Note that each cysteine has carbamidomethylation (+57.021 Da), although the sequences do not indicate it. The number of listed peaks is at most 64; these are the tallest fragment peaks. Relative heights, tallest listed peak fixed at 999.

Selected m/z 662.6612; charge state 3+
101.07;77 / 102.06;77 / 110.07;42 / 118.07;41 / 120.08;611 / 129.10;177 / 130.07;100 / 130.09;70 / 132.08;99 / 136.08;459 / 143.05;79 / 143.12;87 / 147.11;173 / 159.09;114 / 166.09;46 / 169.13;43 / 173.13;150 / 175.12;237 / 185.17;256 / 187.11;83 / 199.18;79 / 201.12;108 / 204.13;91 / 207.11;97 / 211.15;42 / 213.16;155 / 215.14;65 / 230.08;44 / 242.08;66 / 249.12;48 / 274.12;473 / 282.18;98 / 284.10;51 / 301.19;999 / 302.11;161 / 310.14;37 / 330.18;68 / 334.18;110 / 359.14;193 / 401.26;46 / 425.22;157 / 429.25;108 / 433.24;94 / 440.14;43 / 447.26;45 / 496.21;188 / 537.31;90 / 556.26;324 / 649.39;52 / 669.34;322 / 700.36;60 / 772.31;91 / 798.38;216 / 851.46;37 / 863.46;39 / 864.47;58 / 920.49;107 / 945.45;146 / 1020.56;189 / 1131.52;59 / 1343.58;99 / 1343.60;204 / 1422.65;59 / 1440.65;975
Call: VISFVPPDGEFELMSYR (99%)
Mods: none
Chemical formula: C92H136N20O27S
Theoretical neutral mass: 1984.9605 Da
Error: +0.7 ppm
Protein's organism: Trypanosoma brucei
Neutral mass: 1984.962 Da
Residues whose order the peaks leave open: V1-I2, S3-F4, P7-D8, G9-E10, S15-Y16
Explained peaks: {"y1 +R": 175.12, "y3 +SY": 425.22, "y4 +M": 556.26, "y5 +L": 669.34, "y6 +E": 798.38, "y7 +F": 945.45, "y9 +GE": 1131.52, "y11 +PD": 1343.60, "y12 +P": 1440.65, "b2 +VI": 213.16, "b4 +SF": 447.26, "y12-H2O": 1422.65, "b3-H2O": 282.18, "b4-H2O": 429.25, "a2": 185.17, "IS-CO internal": 173.13, "IS internal": 201.12, "PPD internal": 310.14, "SFV internal": 334.18, "PPDGE internal": 496.21, "Imm-E": 102.06, "Imm-F": 120.08, "Imm-Y": 136.08}

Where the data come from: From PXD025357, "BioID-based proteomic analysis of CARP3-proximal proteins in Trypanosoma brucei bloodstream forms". The sample was sourced from Trypanosoma brucei. Sample conditions: material: cells; time: bloodstream form. Protease: trypsin. Acquisition was done on Q Exactive. Fragment m/z values are singly charged equivalents where a charge could be assigned, and as recorded otherwise.